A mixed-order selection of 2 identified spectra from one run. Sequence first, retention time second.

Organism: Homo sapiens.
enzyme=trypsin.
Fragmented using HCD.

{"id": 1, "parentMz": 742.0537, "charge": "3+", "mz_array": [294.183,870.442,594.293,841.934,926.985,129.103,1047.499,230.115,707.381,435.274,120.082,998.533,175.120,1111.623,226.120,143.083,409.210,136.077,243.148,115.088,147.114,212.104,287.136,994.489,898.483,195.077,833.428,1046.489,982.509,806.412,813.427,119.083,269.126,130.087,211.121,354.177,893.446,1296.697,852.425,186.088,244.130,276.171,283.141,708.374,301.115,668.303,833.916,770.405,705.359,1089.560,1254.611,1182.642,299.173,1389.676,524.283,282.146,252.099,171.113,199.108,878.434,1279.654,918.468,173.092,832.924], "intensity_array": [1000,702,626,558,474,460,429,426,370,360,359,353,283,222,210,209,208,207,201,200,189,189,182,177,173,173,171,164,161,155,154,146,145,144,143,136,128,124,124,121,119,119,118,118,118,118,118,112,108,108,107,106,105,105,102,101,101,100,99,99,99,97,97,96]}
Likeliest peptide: AATQGLGSNQNALKYLGQDFK, 99%
Identified fragments:
mz,ion
115.088,a2+
120.082,F immonium
129.103,y1-H2O+
130.087,y1-NH3+
136.077,Y immonium
143.083,b2+
147.114,y1+
171.113,GL internal
173.092,AT internal
186.088,QG internal
212.104,TQ-H2O internal
226.120,b3-H2O+
230.115,TQ internal
244.130,b3+
269.126,TQG-H2O internal
276.171,y2-H2O+
287.136,TQG internal
294.183,y2+
299.173,QGL internal
301.115,GQD internal
354.177,b4-H2O+
409.210,y3+
524.283,b6-H2O+
594.293,y5+
707.381,y6+
813.427,y14++
832.924,y15-H2O++
833.428,y15-NH3++
841.934,y15++
852.425,y7-H2O+
870.442,y7+
898.483,y16++
918.468,y17-NH3++
926.985,y17++
982.509,y18-NH3++
998.533,y8+
1111.623,y9+
1296.697,y11+
Recorded at 46.5 min

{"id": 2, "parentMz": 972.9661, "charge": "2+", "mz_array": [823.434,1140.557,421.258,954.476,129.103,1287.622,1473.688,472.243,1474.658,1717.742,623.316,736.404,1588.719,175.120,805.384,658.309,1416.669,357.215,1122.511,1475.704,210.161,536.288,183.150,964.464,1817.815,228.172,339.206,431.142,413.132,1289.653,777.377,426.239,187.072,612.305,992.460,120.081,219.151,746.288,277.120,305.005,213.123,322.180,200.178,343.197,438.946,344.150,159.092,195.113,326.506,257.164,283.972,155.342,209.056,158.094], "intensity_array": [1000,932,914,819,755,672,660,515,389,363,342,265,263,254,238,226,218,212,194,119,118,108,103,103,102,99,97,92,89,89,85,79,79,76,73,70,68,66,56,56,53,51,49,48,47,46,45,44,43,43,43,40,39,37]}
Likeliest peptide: KVEDGEFWMSLSDFVR, 99%
Identified fragments:
mz,ion
120.081,F immonium
158.094,y1-NH3+
159.092,W immonium
175.120,y1+
187.072,GE internal
200.178,a2+
210.161,b2-H2O+
228.172,b2+
257.164,y2-NH3+
277.120,EF internal
339.206,b3-H2O+
357.215,b3+
421.258,y3+
431.142,EDGE internal
472.243,b4+
536.288,y4+
623.316,y5+
658.309,b6+
736.404,y6+
777.377,a7+
805.384,b7+
823.434,y7+
954.476,y8+
964.464,prec-NH3++
1122.511,b9+
1140.557,y9+
1287.622,y10+
1416.669,y11+
1473.688,y12+
1588.719,y13+
1717.742,y14+
Recorded at 60.1 min